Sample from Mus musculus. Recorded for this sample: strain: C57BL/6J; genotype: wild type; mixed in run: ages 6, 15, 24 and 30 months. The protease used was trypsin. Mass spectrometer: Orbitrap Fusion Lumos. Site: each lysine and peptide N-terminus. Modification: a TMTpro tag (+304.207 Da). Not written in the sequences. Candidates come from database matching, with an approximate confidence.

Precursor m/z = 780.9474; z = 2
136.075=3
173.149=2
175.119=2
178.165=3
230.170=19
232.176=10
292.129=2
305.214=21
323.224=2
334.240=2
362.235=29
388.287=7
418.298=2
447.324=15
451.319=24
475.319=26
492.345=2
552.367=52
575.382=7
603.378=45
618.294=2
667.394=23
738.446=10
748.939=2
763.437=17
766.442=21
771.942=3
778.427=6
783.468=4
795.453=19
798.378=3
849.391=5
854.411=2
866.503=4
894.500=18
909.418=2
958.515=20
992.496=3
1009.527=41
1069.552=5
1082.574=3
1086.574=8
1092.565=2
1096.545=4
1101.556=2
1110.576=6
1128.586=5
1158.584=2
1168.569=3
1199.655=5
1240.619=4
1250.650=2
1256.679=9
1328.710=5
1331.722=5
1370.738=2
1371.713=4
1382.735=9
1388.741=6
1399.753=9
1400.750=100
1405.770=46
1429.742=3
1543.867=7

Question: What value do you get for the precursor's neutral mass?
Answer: In daltons, 1559.880, from (m/z − 1.00728) × 2.

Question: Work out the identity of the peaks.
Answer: 451.319 = y1+ | 552.367 = y2+ | 667.394 = y3+ | 795.453 = y4+ | 958.515 = y5+ | 1086.574 = y6+ | 1199.655 = y7+ | 362.235 = b1+ | 475.319 = b2+ | 603.378 = b3+ | 766.442 = b4+ | 894.500 = b5+ | 1009.527 = b6+ | 1110.576 = b7+ | 778.427 = y4-NH3+ | 1069.552 = y6-NH3+ | 992.496 = b6-NH3+ | 1092.565 = b7-H2O+ | 334.240 = a1+ | 447.324 = a2+ | 575.382 = a3+ | 738.446 = a4+ | 866.503 = a5+ | 1082.574 = a7+ | 771.942 = precursor-H2O++ | 292.129 = internal QY | 136.075 = imm(Y) | 305.214 = cleaved tag

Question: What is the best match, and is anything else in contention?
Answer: {"GLQYQDTK": "almost certain"}

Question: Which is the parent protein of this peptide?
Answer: Moesin (Msn, P26041), residues 46 to 53.

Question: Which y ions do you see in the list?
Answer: y1, y2, y3, y4, y5, y6 and y7.

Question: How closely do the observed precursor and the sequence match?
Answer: Referenced to the computed m/z of 780.9475, the error is -0.1 ppm.

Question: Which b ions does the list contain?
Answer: b1, b2, b3, b4, b5, b6 and b7.